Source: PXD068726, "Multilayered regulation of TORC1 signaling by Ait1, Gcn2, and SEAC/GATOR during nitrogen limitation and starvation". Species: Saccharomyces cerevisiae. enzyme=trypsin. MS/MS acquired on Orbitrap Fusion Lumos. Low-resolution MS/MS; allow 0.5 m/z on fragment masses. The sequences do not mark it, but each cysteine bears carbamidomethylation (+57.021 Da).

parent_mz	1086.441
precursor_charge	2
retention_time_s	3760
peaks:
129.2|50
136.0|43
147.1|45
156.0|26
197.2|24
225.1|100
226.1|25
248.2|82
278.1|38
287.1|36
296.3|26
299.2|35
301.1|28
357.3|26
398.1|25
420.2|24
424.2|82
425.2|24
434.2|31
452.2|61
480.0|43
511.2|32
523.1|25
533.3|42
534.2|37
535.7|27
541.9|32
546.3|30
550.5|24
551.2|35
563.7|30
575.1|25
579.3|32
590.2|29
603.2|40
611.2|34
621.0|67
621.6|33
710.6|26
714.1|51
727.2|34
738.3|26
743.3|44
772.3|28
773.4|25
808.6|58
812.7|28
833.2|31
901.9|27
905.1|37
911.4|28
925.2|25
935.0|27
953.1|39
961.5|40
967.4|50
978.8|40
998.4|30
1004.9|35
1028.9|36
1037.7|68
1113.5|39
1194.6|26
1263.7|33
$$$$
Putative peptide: HSAGVVTCADDVS(+79.97)GDGSGGDTK
ID confidence: 80%
Alternative assignments: HSAGVVTCADDVSGDGS(+79.97)GGDTK, probability 20%
Same sequence; the site is what is uncertain.
Organism: Saccharomyces cerevisiae
Explained peaks under the best match: y1-H2O+ = 129.2 | y1+ = 147.1 | a2+ = 197.2 | b2+ = 225.1 | y2+ = 248.2 | b3-H2O+ = 278.1 | b3+ = 296.3 | y4+ = 420.2 | b5-H2O+ = 434.2 | b5+ = 452.2 | b6-H2O+ = 533.3 | y6-H2O+ = 546.3 | b6+ = 551.2 | y11-H3PO4+ = 961.5 | b10+ = 998.4 | precursor-H3PO4++ = 1037.7 | b11+ = 1113.5 | b12-H2O+ = 1194.6